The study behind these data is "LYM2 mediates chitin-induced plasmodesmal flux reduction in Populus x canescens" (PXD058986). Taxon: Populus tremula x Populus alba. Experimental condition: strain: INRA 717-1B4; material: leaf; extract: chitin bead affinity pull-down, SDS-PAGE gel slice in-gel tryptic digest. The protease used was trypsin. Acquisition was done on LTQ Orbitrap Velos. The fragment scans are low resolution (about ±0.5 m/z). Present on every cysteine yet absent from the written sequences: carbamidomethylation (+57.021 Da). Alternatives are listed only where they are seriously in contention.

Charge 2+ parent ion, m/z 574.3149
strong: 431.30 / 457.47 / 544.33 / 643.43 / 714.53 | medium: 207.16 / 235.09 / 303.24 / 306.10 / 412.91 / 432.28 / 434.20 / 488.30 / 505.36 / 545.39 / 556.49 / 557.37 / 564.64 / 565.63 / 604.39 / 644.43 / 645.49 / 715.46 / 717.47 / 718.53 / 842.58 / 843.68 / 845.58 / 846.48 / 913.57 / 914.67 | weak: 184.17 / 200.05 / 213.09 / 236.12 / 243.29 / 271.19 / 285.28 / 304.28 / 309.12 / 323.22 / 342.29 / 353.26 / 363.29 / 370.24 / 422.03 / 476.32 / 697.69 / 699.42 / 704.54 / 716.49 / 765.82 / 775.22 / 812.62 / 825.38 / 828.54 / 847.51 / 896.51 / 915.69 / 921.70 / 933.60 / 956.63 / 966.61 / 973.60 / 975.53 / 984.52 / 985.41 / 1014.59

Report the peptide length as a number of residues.
A total of 10 residues.

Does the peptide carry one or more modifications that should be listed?
Nope.

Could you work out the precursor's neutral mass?
A neutral mass of 1146.615 Da follows from (m/z − 1.00728) × 2.

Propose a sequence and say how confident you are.
YAAQAVLQQR (prob. 0.99)

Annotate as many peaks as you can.
y4 at 544.33 | y6 at 714.53 | y5 at 643.43 | y3 at 431.30 | y8^2 at 457.47 | b6 at 604.39 | y5 iso1 at 644.43 | b7 at 717.47 | y6 iso1 at 715.46 | precursor-18^2 at 565.63 | y4 iso1 at 545.39 | b5 at 505.36 | y7 at 842.58 | b3 at 306.10 | b2 at 235.09 | b8 at 845.58 | b5-17 at 488.30 | y8 at 913.57 | b4 at 434.20 | y7 iso1 at 843.68 | y2 at 303.24 | a2 at 207.16 | b7 iso1 at 718.53 | y3 iso1 at 432.28 | b8 iso1 at 846.48 | y8 iso1 at 914.67 | b9 at 973.60 | y7^2 at 422.03 | y8-17 at 896.51 | b7-18 at 699.42 | y2-18 at 285.28 | b8-17 at 828.54 | b9-17 at 956.63 | y9-18 at 966.61

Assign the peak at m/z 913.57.
The ion at m/z 913.57 is y8, corresponding to the last 8 residues (AQAVLQQR), charge 1+.

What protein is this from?
Uncharacterized protein (POPTR_008G100600v4, A0ACC0SKU4, Populus trichocarpa), residues 347 to 356; it is shared, with other genes numbering 3.